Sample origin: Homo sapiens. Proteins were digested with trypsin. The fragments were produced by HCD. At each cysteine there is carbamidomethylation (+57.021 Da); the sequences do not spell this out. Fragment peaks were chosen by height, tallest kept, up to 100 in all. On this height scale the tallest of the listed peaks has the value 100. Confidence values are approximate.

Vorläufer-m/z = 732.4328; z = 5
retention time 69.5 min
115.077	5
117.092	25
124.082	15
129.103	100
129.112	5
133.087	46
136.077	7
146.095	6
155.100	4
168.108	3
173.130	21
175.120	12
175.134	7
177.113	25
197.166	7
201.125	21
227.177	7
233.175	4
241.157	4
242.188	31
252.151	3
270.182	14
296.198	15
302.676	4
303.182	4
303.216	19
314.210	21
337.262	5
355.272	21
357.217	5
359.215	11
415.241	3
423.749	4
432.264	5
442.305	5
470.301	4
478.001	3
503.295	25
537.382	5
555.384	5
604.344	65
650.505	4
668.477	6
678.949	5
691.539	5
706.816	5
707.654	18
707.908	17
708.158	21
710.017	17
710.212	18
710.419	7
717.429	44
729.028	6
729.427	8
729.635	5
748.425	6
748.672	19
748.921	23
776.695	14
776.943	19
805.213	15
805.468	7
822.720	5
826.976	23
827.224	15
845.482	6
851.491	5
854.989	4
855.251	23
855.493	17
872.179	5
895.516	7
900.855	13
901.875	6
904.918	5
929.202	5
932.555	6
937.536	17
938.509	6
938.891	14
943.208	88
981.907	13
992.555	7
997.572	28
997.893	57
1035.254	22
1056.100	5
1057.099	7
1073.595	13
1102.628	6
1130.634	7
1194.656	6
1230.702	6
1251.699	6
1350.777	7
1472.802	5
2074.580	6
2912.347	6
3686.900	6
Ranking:
- LKLSILYPATTGRNFDEILRVVISLQLTAEKR - 90%
Formula: C166H281N45O47 | Monoisotopic mass: 3657.0982 Da | Precursor error: +8.0 ppm | Share of listed intensity explained: 36% | Residues whose order the peaks leave open: L1-K2, P8-L19, R20-S24
Ion assignments:
175.120 y1
303.216 y2
432.264 y3
503.295 y4
252.151 y4(2+)
604.344 y5
302.676 y5(2+)
717.429 y6
359.215 y6(2+)
845.482 y7
943.208 y25(3+)
997.572 y26(3+)
1035.254 y27(3+)
242.188 b2
355.272 b3
442.305 b4
555.384 b5
668.477 b6
1073.595 b19(2+)
1350.777 b24(2+)
900.855 b24(3+)
1057.099 y18-NH3(2+)
337.262 b3-H2O
537.382 b5-H2O
729.028 prec-NH3(5+)
296.198 LSI-H2O internal
314.210 LSI internal
136.077 imm Y